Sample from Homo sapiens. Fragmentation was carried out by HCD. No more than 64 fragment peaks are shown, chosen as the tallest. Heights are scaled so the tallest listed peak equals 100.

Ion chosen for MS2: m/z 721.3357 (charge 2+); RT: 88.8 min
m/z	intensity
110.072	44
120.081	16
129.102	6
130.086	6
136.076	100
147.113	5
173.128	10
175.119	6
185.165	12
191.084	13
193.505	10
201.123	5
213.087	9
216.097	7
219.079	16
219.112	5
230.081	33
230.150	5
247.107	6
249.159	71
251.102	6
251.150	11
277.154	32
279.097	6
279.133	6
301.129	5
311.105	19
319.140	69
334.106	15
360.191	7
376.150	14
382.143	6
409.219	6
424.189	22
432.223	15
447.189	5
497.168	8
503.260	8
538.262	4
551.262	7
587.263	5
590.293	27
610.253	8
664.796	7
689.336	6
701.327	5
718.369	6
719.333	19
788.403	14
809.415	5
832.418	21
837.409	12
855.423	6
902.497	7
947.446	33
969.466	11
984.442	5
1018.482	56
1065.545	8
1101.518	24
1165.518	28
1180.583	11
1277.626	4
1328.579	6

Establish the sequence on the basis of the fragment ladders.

The precursor m/z of 721.3357 at charge 2+ translates to a neutral mass of 1440.657 Da.

y series read C-terminus first; origin at water plus a proton (19.018):
y2 319.140: +300.122 = a gap consistent with H + Y, or N + W
y3 432.223: +113.083 = L/I
y4 503.260: +71.037 = A
y5 590.293: +87.033 = S
y6 719.333: +129.040 = E
y7 832.418: +113.085 = L/I
y8 947.446: +115.028 = D
y9 1018.482: +71.036 = A
y10 1165.518: +147.036 = M(+15.99)
y11 1328.579: +163.061 = Y
Delta mass, final y ion to intact peptide (MH+): 113.09 = L/I

b series, read from the N-terminus, starting from a proton (1.007):
b2 277.154: +276.147 = a gap consistent with L/I + Y
b3 424.189: +147.035 = M(+15.99)
b? 610.253: +186.064 = a gap consistent with W, or A + D, or E + G

These singly charged ions give only part of the sequence: LYM(+15.99)ADLESAL<300.122>. Read L as L or I.

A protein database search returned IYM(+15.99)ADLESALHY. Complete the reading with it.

- HY: calculated 300.122, observed 300.122
Whole peptide: calculated 1440.660 Da, measured 1440.657.

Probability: 0.99
Peaks accounted for: 319.140 = y2, 432.223 = y3, 503.260 = y4, 590.293 = y5, 719.333 = y6, 832.418 = y7, 947.446 = y8, 1018.482 = y9, 1165.518 = y10, 1328.579 = y11, 664.796 = y11++, 277.154 = b2, 424.189 = b3, 610.253 = b5, 301.129 = y2-H2O, 701.327 = y6-H2O, 1101.518 = y10-CH4SO, 360.191 = b3-CH4SO, 249.159 = a2, 689.336 = p-CH4SO++, 191.084 = internal M(+15.99)A-CO, 219.079 = internal M(+15.99)A, 251.150 = internal LH, 311.105 = internal YM(+15.99), 334.106 = internal M(+15.99)AD, 382.143 = internal YM(+15.99)A, 409.219 = internal SALH, 447.189 = internal M(+15.99)ADL, 497.168 = internal YM(+15.99)AD, 110.072 = imm H, 136.076 = imm Y